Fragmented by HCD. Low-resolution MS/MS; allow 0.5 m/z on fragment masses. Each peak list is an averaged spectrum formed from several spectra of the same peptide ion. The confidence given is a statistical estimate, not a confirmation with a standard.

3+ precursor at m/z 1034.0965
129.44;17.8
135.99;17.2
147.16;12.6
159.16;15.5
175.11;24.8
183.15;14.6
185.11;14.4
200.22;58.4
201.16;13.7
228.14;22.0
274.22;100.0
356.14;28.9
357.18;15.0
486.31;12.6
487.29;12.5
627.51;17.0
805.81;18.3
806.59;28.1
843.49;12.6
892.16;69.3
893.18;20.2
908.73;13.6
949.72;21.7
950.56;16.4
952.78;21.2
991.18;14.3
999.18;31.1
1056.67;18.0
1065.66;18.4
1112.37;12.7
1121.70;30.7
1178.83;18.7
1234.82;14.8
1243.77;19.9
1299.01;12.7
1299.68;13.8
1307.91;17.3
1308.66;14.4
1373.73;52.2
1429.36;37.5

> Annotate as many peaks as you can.
175.11 y1; 274.22 y2; 486.31 y4; 1065.66 y8; 805.81 y12 2+; 892.16 y14 2+; 949.72 y15 2+; 999.18 y16 2+; 1056.67 y17 2+; 1178.83 y19 2+; 228.14 b2; 356.14 b3; 200.22 a2; 1307.91 b21 2+ or y21 2+; 159.16 imm(W)

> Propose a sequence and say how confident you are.
NIQMEEDEDVDGDWEDDFEFRPDVR
Confidence in the match: confident
Other possibilities: -

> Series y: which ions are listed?
y1, y2, y4, y8, y12, y14, y15, y16, y17 and y19.

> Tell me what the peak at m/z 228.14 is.
For m/z 228.14, the assignment is b2: the first 2 residues (NI), charge 1+.